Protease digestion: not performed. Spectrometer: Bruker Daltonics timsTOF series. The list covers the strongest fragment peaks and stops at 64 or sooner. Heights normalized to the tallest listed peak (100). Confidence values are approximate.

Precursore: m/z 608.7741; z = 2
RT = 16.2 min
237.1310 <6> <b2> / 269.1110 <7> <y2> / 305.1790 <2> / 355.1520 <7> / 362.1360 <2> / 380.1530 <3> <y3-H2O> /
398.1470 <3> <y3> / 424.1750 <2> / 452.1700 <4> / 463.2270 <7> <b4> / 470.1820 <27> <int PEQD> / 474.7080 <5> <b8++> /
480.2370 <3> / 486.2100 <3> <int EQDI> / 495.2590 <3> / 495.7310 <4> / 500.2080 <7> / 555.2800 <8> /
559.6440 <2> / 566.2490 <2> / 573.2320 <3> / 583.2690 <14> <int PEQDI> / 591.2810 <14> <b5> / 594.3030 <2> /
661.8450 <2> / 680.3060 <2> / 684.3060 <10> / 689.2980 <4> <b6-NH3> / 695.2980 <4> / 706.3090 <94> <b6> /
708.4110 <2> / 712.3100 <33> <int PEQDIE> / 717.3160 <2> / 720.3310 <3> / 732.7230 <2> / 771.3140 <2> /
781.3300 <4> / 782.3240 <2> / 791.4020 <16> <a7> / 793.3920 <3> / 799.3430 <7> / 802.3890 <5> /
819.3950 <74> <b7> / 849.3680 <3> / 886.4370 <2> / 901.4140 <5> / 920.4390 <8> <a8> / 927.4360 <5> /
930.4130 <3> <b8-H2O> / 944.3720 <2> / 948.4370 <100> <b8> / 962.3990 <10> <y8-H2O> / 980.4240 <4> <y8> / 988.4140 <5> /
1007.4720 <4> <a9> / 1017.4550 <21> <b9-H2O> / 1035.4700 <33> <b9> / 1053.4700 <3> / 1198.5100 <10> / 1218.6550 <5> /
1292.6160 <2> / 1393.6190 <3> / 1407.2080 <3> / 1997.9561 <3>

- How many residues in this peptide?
  Residues: 10.

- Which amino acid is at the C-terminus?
  Tyrosine, symbol Y.

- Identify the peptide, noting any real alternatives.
  HVPEQDIESY
How sure: 0.99
Next best: none

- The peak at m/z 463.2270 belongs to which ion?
  Assignment for m/z 463.2270: b4, i.e. the first 4 residues (HVPE), charge 1+.

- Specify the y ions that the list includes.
  y2, y3 and y8.